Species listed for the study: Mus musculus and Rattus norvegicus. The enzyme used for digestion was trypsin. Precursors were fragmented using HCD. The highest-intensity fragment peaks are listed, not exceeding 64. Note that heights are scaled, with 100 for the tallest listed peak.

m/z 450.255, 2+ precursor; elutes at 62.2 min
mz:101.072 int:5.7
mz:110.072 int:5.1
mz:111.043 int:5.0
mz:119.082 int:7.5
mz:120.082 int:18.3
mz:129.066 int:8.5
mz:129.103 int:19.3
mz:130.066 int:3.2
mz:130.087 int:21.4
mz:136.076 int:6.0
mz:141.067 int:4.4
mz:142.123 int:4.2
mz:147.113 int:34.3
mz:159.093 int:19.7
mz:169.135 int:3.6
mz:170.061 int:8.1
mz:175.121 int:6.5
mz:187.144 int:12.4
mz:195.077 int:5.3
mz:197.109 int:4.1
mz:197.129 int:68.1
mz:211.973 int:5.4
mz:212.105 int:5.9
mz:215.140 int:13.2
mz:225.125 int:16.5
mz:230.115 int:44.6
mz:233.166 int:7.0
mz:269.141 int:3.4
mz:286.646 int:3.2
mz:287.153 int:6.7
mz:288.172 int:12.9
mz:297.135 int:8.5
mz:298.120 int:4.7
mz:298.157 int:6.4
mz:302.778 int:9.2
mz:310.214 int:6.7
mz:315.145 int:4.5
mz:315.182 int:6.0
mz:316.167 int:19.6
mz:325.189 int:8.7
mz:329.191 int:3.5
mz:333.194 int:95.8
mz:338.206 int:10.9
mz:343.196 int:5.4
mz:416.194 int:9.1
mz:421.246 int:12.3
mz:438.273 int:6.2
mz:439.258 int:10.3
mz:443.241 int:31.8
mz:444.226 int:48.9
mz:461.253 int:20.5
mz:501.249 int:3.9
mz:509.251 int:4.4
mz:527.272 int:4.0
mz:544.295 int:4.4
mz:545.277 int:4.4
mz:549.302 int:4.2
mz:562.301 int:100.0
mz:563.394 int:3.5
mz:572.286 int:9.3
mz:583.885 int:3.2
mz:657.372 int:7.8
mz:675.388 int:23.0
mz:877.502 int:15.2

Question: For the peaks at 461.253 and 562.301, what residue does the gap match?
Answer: The separation is 101.048, consistent with threonine (T) at residue mass 101.048.

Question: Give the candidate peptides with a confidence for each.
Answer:
- [Gln->pyro-Glu]-QLLTQWK: 99%

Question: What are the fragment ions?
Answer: Imm-Q at 101.072, y1-H2O at 129.103, y1-NH3 at 130.087, y1 at 147.113, Imm-W at 159.093, int. LT-CO at 187.144, a2 at 197.129, int. TQ-H2O at 212.105, int. LT at 215.140, b2 at 225.125, int. TQ at 230.115, int. QW-CO at 287.153, a3 at 310.214, int. QW at 315.145, y2-H2O at 315.182, y2-NH3 at 316.167, y5-H2O(2+) at 329.191, y2 at 333.194, b3 at 338.206, int. TQW at 416.194, b4-H2O at 421.246, b4 at 439.258, y3-H2O at 443.241, y3-NH3 at 444.226, y3 at 461.253, y4-H2O at 544.295, y4-NH3 at 545.277, b5-H2O at 549.302, y4 at 562.301, y5-H2O at 657.372, y5 at 675.388